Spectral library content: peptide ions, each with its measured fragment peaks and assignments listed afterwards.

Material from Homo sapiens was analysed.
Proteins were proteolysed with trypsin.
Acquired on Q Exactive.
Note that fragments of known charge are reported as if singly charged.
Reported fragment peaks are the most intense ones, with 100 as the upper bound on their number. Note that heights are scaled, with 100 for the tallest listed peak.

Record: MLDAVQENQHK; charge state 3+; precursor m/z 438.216
101.071	13	imm(Q)
102.055	4	imm(E)
104.053	86	imm(M)
110.071	31	imm(H)
117.102	4	?
120.081	7	?
129.102	100	y1-H2O
130.086	14	y1-NH3
136.075	7	?
143.117	27	?
146.063	41	?
147.112	23	y1
156.076	27	?
159.076	22	?
159.091	6	?
159.112	5	?
169.133	9	?
171.112	8	?
172.115	39	?
174.058	26	?
175.119	9	?
179.048	5	?
181.043	5	?
181.096	7	?
183.112	4	?
187.071	31	?
187.087	6	?
187.107	4	?
187.960	12	?
189.955	14	?
197.128	4	?
201.123	8	?
208.107	8	?
209.091	7	?
217.136	64	a2
221.128	6	?
225.097	4	?
228.134	6	?
229.117	23	?
230.127	3	?
242.185	6	?
243.108	12	?
245.131	6	b2
257.197	12	?
266.161	8	y2-H2O
275.207	15	?
283.942	21	?
284.171	20	y2
286.139	8	DAV internal
289.084	13	?
300.154	25	LDA internal
337.154	3	?
343.945	3	?
360.120	11	?
360.160	5	b3
372.151	5	QEN internal
383.187	8	y6-H2O(2+)
389.221	10	?
392.189	3	y6(2+)
395.201	5	y3-NH3
403.139	11	?
403.303	9	?
429.255	5	?
429.679	15	?
447.226	4	?
473.282	4	?
477.247	5	y8(2+)
502.275	6	?
504.255	9	?
516.385	8	?
526.274	15	y4
550.206	7	?
556.345	5	?
579.380	5	?
580.385	7	?
587.421	14	?
592.249	4	?
617.361	7	?
620.241	6	?
637.300	7	y5-H2O
638.291	5	y5-NH3
649.340	41	?
651.255	8	?
655.315	29	y5
675.291	5	?
684.437	5	?
690.327	8	?
702.452	42	?
704.391	4	?
748.321	5	?
749.326	9	?
765.361	10	y6-H2O
766.345	55	y6-NH3
777.352	14	?
783.373	29	y6
847.403	6	?
875.502	34	?
882.439	22	y7
953.477	6	y8
1068.502	10	y9
Estimated probability: 99%

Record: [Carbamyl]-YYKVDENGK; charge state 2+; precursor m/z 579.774
101.071	2	?
101.108	4	imm(K)
102.055	2	imm(E)
105.066	10	?
110.071	5	?
112.076	8	?
119.049	2	?
120.081	21	?
129.102	100	y1-H2O
130.086	12	y1-NH3
136.076	96	imm(Y)
147.113	17	y1
169.097	2	?
171.076	2	?
172.072	1	NG internal
173.128	2	?
175.119	6	?
179.081	41	a1
181.061	4	?
183.149	2	?
185.165	4	?
186.124	5	y2-H2O
199.071	2	?
200.103	7	?
201.123	5	?
204.134	16	y2
207.076	23	b1
213.160	2	?
216.098	31	EN-CO internal
226.119	2	?
239.114	2	?
240.135	1	?
244.092	2	EN internal
244.129	2	?
245.076	1	DE internal
247.144	1	?
248.160	2	?
249.124	9	?
261.155	4	?
272.124	2	?
277.118	5	?
278.114	5	?
283.140	7	?
292.165	12	YK internal
299.138	32	?
301.151	6	y3-NH3
315.168	7	?
318.178	12	y3
321.118	6	?
325.118	5	?
343.196	3	KVD internal
352.160	4	?
370.175	2	?
376.184	2	?
385.218	5	?
386.695	4	y7-NH3(2+)
404.196	3	?
412.181	1	b6-H2O(2+)
429.209	4	y4-H2O
430.194	5	y4-NH3
440.711	2	?
447.220	12	y4
481.206	2	b3-NH3
484.288	1	?
515.214	1	?
537.305	7	?
545.218	6	y5-NH3
545.304	4	?
546.291	2	?
549.761	2	?
554.298	6	?
562.246	29	y5
571.270	5	?
583.355	2	?
597.305	1	b4
626.282	1	?
628.342	2	?
643.304	6	y6-H2O
644.292	9	y6-NH3
658.315	14	?
661.314	65	y6
696.444	1	?
711.418	9	?
731.371	10	?
732.360	2	?
771.396	8	y7-H2O
772.389	10	y7-NH3
783.355	1	?
789.411	70	y7
827.417	2	?
844.449	9	?
858.435	6	?
882.506	6	?
934.455	1	y8-H2O
935.456	4	y8-NH3
943.517	5	?
944.509	4	?
952.475	33	y8
959.478	6	?
1115.535	24	?
Estimated probability: 90%